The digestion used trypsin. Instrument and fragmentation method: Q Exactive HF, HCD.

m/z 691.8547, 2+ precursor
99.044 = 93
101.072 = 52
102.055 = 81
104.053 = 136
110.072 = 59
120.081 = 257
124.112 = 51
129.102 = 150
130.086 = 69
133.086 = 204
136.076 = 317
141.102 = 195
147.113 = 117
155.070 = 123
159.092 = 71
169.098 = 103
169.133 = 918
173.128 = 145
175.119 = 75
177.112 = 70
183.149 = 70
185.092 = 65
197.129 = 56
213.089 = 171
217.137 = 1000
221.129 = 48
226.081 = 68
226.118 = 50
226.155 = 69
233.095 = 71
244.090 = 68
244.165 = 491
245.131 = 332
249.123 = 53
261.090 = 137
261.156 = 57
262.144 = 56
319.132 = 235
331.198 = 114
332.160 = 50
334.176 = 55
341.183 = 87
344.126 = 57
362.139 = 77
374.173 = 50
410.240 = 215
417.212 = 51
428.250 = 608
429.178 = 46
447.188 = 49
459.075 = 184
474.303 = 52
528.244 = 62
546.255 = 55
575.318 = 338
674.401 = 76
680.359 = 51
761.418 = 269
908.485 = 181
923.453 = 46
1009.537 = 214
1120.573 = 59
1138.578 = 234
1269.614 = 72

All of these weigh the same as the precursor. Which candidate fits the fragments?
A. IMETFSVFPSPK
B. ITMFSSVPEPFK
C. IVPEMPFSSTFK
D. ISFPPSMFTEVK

A - IMETFSVFPSPK.

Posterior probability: 99%
Annotation: a(2) = 217.137; y(4) = 428.250; y(2) = 244.165; y(5) = 575.318; b(2) = 245.131; y(7) = 761.418; imm F = 120.081; y(10) = 1138.578; y(4)-H2O = 410.240; y(9) = 1009.537; y(8) = 908.485; y(1)-H2O = 129.102; int(ME) = 261.090; imm M = 104.053; y(1) = 147.113; y(3) = 331.198; imm E = 102.055; int(MET) = 362.139; y(11) = 1269.614; int(ME-CO) = 233.095; y(2)-H2O = 226.155; y(1)-NH3 = 130.086; int(PS) = 185.092; y(10)-H2O = 1120.573; int(MET-H2O) = 344.126; int(FSV) = 334.176; int(TF) = 249.123; int(FPS) = 332.160; b(3) = 374.173; int(TF-CO) = 221.129